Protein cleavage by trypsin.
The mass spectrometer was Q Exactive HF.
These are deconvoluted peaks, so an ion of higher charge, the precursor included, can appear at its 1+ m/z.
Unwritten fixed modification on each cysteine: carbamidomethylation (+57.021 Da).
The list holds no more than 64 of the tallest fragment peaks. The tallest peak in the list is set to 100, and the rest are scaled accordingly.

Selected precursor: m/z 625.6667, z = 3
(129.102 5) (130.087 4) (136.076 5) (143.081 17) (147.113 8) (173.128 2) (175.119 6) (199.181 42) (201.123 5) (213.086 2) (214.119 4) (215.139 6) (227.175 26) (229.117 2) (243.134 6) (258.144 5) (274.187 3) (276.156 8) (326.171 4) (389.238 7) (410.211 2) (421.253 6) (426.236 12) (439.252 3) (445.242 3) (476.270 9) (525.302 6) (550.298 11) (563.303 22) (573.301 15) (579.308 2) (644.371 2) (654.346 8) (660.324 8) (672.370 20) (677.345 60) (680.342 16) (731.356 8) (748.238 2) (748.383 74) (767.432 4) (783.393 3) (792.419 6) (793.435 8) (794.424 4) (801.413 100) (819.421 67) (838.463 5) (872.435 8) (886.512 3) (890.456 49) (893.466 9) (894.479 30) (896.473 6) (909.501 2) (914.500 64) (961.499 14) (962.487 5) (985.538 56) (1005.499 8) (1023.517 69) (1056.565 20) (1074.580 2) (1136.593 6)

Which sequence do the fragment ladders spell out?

Since the precursor at m/z 625.6667 has charge 3+, its neutral mass is 1873.978 Da.

Reading the y ions from the C-terminus, with water plus a proton (19.018) as the start:
y1 147.113: +128.095 = K
y2 276.156: +129.043 = E
y3 389.238: +113.082 = L/I
y4 476.270: +87.032 = S
y5 563.303: +87.033 = S
y6 677.345: +114.042 = N
y7 748.383: +71.038 = A
y8 819.421: +71.038 = A
y9 890.456: +71.035 = A
y10 961.499: +71.043 = A
y11 1074.580: +113.081 = L/I
Whole peptide (MH+) minus the last y ion: 800.41 = a gap (residues unknown)

b series, N-terminal end first, starting from the mass of a proton (1.007):
b 445.242: +444.235 = a gap (residues unknown)
b 573.301: +128.059 = Q
b 672.370: +99.069 = V
b 801.413: +129.043 = E
b 914.500: +113.087 = L/I
b 985.538: +71.038 = A
b 1056.565: +71.027 = A

From these steps alone: [444.235 Da]QVELAAAANSSLEK. L = Leu or Ile.

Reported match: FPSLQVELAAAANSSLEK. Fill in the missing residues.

FPSL accounts for the 444.235 gap (calc. 444.237).
Whole peptide: calculated 1873.979 Da, measured 1873.978.

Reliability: almost certain
Annotation: 147.113 = y(1) | 276.156 = y(2) | 389.238 = y(3) | 476.270 = y(4) | 563.303 = y(5) | 677.345 = y(6) | 748.383 = y(7) | 819.421 = y(8) | 410.211 = y(8) 2+ | 890.456 = y(9) | 961.499 = y(10) | 1074.580 = y(11) | 445.242 = b(4) | 573.301 = b(5) | 672.370 = b(6) | 801.413 = b(7) | 914.500 = b(8) | 985.538 = b(9) | 1056.565 = b(10) | 129.102 = y(1)-H2O | 130.087 = y(1)-NH3 | 258.144 = y(2)-H2O | 660.324 = y(6)-NH3 | 731.356 = y(7)-NH3 | 872.435 = y(9)-H2O | 783.393 = b(7)-H2O | 896.473 = b(8)-H2O | 644.371 = a(6) | 143.081 = int AA | 173.128 = int SL-CO | 201.123 = int SL | 214.119 = int AAA | 215.139 = int EL-CO | 229.117 = int VE | 243.134 = int EL | 426.236 = int PSLQ | 525.302 = int PSLQV | 654.346 = int PSLQVE